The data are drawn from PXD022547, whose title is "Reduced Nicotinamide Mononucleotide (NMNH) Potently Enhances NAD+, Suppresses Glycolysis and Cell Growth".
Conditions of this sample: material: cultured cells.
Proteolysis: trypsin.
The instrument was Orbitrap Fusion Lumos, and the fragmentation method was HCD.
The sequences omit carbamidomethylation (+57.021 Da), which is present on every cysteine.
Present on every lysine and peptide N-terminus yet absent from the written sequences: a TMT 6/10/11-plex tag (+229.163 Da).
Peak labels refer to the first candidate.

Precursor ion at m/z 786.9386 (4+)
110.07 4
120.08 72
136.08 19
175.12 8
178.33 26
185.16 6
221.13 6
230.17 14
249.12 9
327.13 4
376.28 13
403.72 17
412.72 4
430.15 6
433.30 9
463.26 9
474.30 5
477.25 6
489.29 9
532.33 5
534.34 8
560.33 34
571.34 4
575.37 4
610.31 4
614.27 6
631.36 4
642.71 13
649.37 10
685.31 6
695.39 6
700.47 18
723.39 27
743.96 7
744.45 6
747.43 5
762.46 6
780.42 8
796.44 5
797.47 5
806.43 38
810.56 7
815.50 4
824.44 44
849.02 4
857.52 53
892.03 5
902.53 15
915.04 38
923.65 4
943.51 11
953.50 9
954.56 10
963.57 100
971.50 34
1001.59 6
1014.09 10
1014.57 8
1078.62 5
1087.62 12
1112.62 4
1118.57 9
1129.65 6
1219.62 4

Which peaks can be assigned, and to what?
y1 at 175.12; y4 at 474.30; y6 at 700.47; y7 at 815.50; y8 at 902.53; y9 at 1001.59; y10 at 1129.65; y11^2+ at 743.96; y13^2+ at 857.52; y14^2+ at 915.04; y15^2+ at 963.57; y15^3+ at 642.71; y16^2+ at 1014.09; y17^2+ at 1087.62; b3 at 489.29; b4 at 560.33; b5 at 723.39; b6 at 824.44; b7 at 971.50; b8 at 1118.57; b9 at 1219.62; y13-17^2+ at 849.02; y15-18^2+ at 954.56; y17-18^2+ at 1078.62; b6-18 at 806.43; b7-18 at 953.50; a5 at 695.39; a6 at 796.44; a7 at 943.51; int(TF-28) at 221.13; int(TF) at 249.12; int(PN(deam)N) at 327.13; int(PN(deam)NIK) at 797.47; imm(F) at 120.08; imm(Y) at 136.08; intact tag at 230.17

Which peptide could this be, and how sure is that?
1. TGTAYTFFTPN(deam)NIKQVSDLISVLR	strong
2. TGTAYTFFTPNN(deam)IKQVSDLISVLR	very weak
Same sequence; the site is what is uncertain.

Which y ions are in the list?
y1, y4, y6, y7, y8, y9, y10, y11, y13, y14, y15, y16 and y17.

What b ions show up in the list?
b3, b4, b5, b6, b7, b8 and b9.

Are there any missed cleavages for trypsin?
Yes, 1; the enzyme did not cut after K14.

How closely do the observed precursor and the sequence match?
theoretical_mz=786.9391; error=-0.6 ppm.